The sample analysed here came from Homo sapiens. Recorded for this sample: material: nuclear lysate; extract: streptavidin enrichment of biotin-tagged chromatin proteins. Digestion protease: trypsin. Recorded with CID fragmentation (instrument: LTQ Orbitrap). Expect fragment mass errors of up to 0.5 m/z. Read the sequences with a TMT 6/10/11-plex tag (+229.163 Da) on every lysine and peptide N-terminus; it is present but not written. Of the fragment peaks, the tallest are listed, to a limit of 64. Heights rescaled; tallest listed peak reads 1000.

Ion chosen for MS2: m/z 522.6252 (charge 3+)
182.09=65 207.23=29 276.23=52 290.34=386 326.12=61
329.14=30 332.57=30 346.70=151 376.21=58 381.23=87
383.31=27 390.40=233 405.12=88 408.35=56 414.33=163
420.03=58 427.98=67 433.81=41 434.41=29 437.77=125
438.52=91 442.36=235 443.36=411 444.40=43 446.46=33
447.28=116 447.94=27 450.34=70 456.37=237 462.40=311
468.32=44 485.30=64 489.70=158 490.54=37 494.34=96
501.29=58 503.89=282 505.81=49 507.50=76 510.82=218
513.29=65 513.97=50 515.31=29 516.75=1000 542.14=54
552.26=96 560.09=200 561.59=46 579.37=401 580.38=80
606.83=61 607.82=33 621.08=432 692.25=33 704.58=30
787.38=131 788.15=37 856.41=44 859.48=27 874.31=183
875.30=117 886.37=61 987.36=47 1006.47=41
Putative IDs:
1. VIHLSNLPHSGY - 99%
Modified residues: only the fixed ones
Calculated monoisotopic mass: 1564.8565 Da
Share of listed intensity explained: 66%
Bonds covered: 11 of 11
Organism: Homo sapiens
Measured neutral mass: 1564.854 Da
Order not shown by the fragments: none
Fragment assignments: y1 +Y (182.09), y3 +SG (326.12), y7 (787.38), y8 +S (874.31), y8++ (437.77), y9++ +L (494.34), b1 +V (329.14), b2 +I (442.36), b3 +H (579.37), b3++ (290.34), b4++ +L (346.70), b5++ +S (390.40), b6++ +N (447.28), b7++ +L (503.89), b8++ +P (552.26), b9++ +H (621.08), b10+++ +S (443.36), b11+++ +G (462.40), y8-H2O (856.41), a2 (414.33), precursor-H2O+++ (516.75), b3 isotope (580.38), y8 isotope (875.30)